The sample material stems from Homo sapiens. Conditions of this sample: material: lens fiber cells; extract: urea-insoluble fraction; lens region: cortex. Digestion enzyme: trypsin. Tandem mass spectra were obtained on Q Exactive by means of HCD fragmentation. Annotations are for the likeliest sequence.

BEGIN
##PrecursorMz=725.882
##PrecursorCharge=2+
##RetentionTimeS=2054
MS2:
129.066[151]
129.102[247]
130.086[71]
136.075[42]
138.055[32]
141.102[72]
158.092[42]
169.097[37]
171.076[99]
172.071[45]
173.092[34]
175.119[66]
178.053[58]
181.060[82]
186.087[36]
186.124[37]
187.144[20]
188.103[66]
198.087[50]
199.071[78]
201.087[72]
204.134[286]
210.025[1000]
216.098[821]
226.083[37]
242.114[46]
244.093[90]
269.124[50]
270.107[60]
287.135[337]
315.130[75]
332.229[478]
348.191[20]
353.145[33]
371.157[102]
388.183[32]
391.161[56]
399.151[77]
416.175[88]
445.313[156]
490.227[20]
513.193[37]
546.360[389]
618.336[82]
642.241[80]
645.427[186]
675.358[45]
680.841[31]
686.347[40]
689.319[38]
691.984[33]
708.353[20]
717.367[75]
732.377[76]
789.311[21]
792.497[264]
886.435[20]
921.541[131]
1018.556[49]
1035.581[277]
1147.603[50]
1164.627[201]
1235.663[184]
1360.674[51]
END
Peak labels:
y2 +K[+57.0215]K	332.229
y3 +I	445.313
y4 +T	546.360
y5 +V	645.427
y6 +F	792.497
y7 +E	921.541
y8 +N	1035.581
y9 +E	1164.627
y10 +A	1235.663
y10++	618.336
y11++ +N	675.358
b2 +TN	216.098
b3 +A	287.135
b4 +E	416.175
y1-H2O	129.102
y1-NH3	130.086
y8-NH3	1018.556
y9-NH3	1147.603
b2-H2O	198.087
b2-NH3	199.071
b3-H2O	269.124
b3-NH3	270.107
b4-NH3	399.151
b5-NH3	513.193
b6-NH3	642.241
b7-NH3	789.311
a2	188.103
a4	388.183
p-NH3++	717.367
internal NA-CO	158.092
internal AE-CO	173.092
internal NA	186.087
internal AE	201.087
internal EN-H2O	226.083
internal EN	244.093
internal NAE	315.130
internal FVT	348.191
internal NEF	391.161
internal NEFV	490.227
Rank 1: TNAENEFVTIK[+57.0215]K
Probability: 55%
Competing matches: TNAENEFVTIKK[+57.0215], 20%
Localization is not certain.
Observed mass: 1449.749 Da